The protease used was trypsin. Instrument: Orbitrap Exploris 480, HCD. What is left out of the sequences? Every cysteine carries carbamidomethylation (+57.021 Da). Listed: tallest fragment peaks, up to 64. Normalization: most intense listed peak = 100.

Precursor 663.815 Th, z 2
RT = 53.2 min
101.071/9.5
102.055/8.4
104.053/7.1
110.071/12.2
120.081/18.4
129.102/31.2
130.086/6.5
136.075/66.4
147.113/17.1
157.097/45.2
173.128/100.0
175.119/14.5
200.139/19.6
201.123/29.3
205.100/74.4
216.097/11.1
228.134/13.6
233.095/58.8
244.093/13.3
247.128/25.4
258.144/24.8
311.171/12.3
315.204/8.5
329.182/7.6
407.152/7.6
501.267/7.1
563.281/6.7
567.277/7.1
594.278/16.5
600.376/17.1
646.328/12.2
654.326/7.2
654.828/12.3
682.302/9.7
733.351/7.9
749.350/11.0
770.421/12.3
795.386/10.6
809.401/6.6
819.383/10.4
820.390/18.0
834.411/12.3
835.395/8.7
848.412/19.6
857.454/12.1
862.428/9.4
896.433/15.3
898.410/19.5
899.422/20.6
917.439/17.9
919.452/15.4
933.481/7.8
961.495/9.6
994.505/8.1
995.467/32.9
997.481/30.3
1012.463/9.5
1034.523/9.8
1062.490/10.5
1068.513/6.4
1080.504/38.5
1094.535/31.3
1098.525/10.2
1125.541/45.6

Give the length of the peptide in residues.
Its length is 12 residues.

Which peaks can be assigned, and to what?
ion	m/z
a2+	205.100
imm. Y	136.075
b2+	233.095
b10+	1080.504
y9+	995.467
y10+	1094.535
y2+	247.128
b9-H2O+	899.422
b9+	917.439
y5+	594.278
b6+	646.328
b10-H2O+	1062.490
imm. E	102.055
b7+	733.351
imm. M	104.053
y7+	809.401

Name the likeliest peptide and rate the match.
TMVGEKSPSYLD (99%)
Likely co-fragmented peptide: SIGATTLDEYQK, 2+, precursor 663.33. Ions: y1+ 147.113, b2+ 201.123, b3+ 258.144, b4+ 329.182, y4+ 567.277, y5+ 682.302, y6+ 795.386, y7+ 896.433, y8+ 997.481, y9+ 1068.513, y10+ 1125.541